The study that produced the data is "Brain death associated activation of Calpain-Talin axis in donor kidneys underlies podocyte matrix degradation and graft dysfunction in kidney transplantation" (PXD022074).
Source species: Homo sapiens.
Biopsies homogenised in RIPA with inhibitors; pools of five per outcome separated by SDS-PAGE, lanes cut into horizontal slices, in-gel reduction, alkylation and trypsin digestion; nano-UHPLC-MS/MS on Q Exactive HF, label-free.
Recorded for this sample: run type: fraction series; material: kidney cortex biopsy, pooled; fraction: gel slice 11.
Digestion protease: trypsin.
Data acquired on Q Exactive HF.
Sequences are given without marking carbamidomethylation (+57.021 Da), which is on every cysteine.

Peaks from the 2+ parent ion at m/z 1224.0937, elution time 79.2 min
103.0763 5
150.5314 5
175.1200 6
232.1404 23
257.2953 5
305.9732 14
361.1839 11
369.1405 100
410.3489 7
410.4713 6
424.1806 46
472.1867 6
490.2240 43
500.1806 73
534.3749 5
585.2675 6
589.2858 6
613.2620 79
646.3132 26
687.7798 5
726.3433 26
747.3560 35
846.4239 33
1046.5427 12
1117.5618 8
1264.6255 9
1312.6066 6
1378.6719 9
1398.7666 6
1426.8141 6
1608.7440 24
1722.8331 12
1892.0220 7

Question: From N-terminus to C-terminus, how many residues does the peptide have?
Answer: Residues: 23.

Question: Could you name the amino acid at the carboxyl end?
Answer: R, that is, arginine.

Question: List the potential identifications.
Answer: (-17.03)-QAADMILLDDNFASIVTGVEEGR
Confidence: 99%

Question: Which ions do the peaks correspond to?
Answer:
175.1200 y1
232.1404 y2
361.1839 y3
369.1405 b4
472.1867 a5
490.2240 y4
500.1806 b5
585.2675 a6
589.2858 y5
613.2620 b6
646.3132 y6
726.3433 b7
747.3560 y7
846.4239 y8
1046.5427 y10
1312.6066 b12-H2O
1378.6719 y13
1608.7440 y15

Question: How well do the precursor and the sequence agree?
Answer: That is an error of +1.7 ppm, since the calculated m/z is 1224.0916.

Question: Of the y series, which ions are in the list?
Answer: y1, y2, y3, y4, y5, y6, y7, y8, y10, y13 and y15.

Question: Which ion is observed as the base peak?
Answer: The peak at m/z 369.1405 is the ion b4, which here means the first 4 residues (QAAD), charge 1+.